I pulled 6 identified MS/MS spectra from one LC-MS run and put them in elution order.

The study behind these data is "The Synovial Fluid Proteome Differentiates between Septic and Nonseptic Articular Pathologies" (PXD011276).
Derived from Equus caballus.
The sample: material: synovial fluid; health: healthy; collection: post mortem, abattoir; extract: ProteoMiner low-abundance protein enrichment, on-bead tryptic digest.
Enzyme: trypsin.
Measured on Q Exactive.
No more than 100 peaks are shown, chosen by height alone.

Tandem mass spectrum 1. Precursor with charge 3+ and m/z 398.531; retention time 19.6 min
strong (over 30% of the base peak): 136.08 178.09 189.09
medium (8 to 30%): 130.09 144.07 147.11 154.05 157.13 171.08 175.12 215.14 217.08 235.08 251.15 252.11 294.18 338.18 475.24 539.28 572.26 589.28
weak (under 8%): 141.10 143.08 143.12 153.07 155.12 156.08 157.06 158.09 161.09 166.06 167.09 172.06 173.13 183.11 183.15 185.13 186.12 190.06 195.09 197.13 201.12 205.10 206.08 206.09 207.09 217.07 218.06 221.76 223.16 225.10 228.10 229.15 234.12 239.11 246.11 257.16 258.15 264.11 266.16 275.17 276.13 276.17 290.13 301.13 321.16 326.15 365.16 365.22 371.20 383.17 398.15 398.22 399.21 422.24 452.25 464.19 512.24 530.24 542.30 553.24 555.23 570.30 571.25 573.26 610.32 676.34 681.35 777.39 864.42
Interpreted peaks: y1 +K 147.11; y2 +F 294.18; y3 +A 365.22; y3^2 183.11; y4 +S 452.25; y5 +S 539.28; y6 +H 676.34; y7 +T 777.39; y8 +S 864.42; b2 +SE 217.08; y1-NH3 130.09; y2-H2O 276.17; a2 189.09; SSA-H2O internal 228.10; SSA internal 246.11; STH internal 326.15; HSSA internal 383.17
Call: SEISTHSSAFK 99%
Protein: Complement component C6 (C6, A0A5F5PZ48); Measured neutral mass: 1192.571 Da

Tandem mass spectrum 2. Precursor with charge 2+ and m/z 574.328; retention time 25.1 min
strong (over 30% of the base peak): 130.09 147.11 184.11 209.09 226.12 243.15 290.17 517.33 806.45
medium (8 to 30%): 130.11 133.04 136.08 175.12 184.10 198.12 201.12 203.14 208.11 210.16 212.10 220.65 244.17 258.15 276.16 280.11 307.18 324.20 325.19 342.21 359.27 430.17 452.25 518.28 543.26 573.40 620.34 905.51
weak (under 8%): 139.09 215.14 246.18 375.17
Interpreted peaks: y1 +K 147.11; y2 +V 246.18; y3 +L 359.27; y5 +TC(cam) 620.34; y7 +SV 806.45; y8 +V 905.51; b2 +NK 243.15; b3 +V 342.21; y1-NH3 130.09; b2-NH3 226.12; b3-H2O 324.20; b3-NH3 325.19; TC(cam)L internal 375.17; imm. C(cam) 133.04
Call: NKVSVTC(cam)LVK 99%
Measured neutral mass: 1146.641 Da

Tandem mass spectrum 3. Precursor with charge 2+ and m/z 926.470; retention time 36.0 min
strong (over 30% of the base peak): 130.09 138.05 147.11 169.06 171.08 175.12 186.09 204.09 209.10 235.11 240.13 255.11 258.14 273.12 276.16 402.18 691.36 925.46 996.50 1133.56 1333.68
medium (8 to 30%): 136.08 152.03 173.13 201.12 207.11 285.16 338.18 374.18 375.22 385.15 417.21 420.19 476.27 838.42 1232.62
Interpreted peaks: y1 +K 147.11; y2 +E 276.16; y3 +V 375.22; y4 +T 476.27; y7 +GGT 691.36; y8 +F 838.42; y10 +AS 996.50; y11 +H 1133.56; y12 +V 1232.62; y13 +T 1333.68; b2 +GQ 186.09; b3 +S 273.12; b4 +F 420.19; y1-NH3 130.09; y2-H2O 258.14; b2-NH3 169.06; b3-H2O 255.11; b4-H2O 402.18; VT-CO internal 173.13; VT internal 201.12; SF-CO internal 207.11; HA internal 209.10; SF internal 235.11; TVH internal 338.18
Call: GQSFVTVHASFGGTTVEK 99%
Protein: Complement C3 (C3, A0A9L0RG95); Measured neutral mass: 1850.925 Da

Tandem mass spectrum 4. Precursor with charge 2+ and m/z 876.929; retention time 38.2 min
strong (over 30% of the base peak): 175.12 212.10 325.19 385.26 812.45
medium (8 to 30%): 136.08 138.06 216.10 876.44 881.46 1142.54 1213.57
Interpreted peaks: y1 +R 175.12; y3 +PL 385.26; y7 881.46; y9 +TC(cam) 1142.54; y10 +A 1213.57; b2 +SQ 216.10; PN internal 212.10; PNL internal 325.19
Call: SQPNLATC(cam)PFHDPLR 90%
Protein: Cystatin C (CST3, A0A3Q2I5T2); Measured neutral mass: 1751.843 Da

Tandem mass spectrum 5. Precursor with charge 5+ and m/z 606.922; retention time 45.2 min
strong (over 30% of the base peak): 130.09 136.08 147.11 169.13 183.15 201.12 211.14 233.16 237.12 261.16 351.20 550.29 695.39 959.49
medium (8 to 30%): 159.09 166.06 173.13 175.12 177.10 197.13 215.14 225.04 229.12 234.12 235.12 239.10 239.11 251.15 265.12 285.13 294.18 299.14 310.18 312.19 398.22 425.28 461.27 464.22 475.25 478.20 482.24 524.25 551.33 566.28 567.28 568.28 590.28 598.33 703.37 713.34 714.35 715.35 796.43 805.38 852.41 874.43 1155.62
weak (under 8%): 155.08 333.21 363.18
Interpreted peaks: y1 +K 147.11; y3 +SV 333.21; y4 +Q 461.27; y5 +H 598.33; y6 +P 695.39; y7 +T 796.43; y8 +Y 959.49; y10 +PV 1155.62; b2 +IP 211.14; b4 +IT 425.28; b6 +YD 703.37; b8 +NG 874.43; y1-NH3 130.09; a2 183.15; PIT-H2O internal 294.18; PIT internal 312.19; PHQ internal 363.18; FIH internal 398.22; TPHQ internal 464.22; PITY internal 475.25; HTDK internal 482.24; PITYD internal 590.28; imm. Y 136.08
Call: IPITYDNGFLFIHTDKPVYTPHQSVK 90%
Protein: Complement C5 (C5, A0A9L0RMF3); Measured neutral mass: 3029.574 Da

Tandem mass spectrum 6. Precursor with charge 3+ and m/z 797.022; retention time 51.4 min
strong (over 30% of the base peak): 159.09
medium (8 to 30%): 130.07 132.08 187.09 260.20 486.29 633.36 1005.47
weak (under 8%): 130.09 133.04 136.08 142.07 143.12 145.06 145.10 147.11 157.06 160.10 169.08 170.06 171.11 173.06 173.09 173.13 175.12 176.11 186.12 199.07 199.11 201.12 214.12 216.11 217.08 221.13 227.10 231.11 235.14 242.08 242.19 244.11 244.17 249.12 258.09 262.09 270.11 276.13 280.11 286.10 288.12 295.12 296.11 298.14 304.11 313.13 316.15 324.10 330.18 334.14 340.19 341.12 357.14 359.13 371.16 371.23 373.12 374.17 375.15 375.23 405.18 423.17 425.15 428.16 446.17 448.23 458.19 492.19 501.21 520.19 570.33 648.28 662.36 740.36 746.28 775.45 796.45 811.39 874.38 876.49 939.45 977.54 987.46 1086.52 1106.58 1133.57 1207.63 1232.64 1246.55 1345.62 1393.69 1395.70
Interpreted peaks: y1 +K 147.11; y2 +I 260.20; y4 +PE 486.29; y5 +F 633.36; y8 +PC(cam)D 1005.47; y9 +K 1133.57; y10 +V 1232.64; y11 +Y 1395.70; b2 +DG 173.06; b3 +W 359.13; b4 +S 446.17; y1-NH3 130.09; y2-H2O 242.19; y3-H2O 371.23; y8-H2O 987.46; b3-H2O 341.12; b4-H2O 428.16; a2 145.06; TA-CO internal 145.10; TA internal 173.09; DT-H2O internal 199.07; PE-CO internal 199.11; GW-CO internal 216.11; DT internal 217.08; PE internal 227.10; GW internal 244.11; PC(cam) internal 258.09; TC(cam) internal 262.09; DTA-H2O internal 270.11; SDT-H2O internal 286.10; DTA internal 288.12; C(cam)Y-CO internal 296.11; SDT internal 304.11; C(cam)Y internal 324.10; PEI internal 340.19; PC(cam)D internal 373.12; FPE internal 374.17; SDTA internal 375.15; C(cam)YV internal 423.17; TC(cam)Y internal 425.15; KPC(cam)D internal 501.21; PC(cam)DF internal 520.19; PC(cam)DFPE internal 746.28; imm. C(cam) 133.04; imm. Y 136.08; imm. W 159.09; imm. W 13C 160.10
Call: DGWSDTATC(cam)YVKPC(cam)DFPEIK 99%
Protein: Complement factor H (CFH, A0A9L0SDG6); Measured neutral mass: 2388.044 Da